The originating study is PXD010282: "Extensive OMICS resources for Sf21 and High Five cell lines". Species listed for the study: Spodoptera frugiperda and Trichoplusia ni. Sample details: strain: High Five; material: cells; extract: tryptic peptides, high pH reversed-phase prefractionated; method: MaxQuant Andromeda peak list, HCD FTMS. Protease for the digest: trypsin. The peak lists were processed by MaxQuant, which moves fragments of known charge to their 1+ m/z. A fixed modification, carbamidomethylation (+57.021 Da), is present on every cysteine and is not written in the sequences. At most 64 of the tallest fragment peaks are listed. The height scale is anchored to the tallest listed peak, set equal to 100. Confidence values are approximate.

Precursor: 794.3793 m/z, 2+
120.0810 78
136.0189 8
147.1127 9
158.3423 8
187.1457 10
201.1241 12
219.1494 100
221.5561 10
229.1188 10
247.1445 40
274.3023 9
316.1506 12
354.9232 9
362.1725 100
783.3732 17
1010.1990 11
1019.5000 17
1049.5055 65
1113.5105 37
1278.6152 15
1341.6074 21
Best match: FVDISNEGM[Oxidation]WFVK (high)
Modified residues: oxidation on M9
Chemical formula: C74H106N16O21S
Monoisotopic mass: 1586.7439 Da
Error: +0.1 ppm
Intensity explained: 84%
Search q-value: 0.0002
From protein: Protein disulfide-isomerase TMX3 (LOC113501532, A0A7E5WEC3)
Position in protein: 30-42
Residues the ladder does not order: F1-V2, S5-E7, G8-V12
Ions assigned:
147.1127 y1
783.3732 y6
1113.5105 y9
1341.6074 y11
247.1445 b2
362.1725 b3
1049.5055 y9-CH4SO
219.1494 a2
201.1241 int. IS
229.1188 int. DI
316.1506 int. DIS
120.0810 imm. F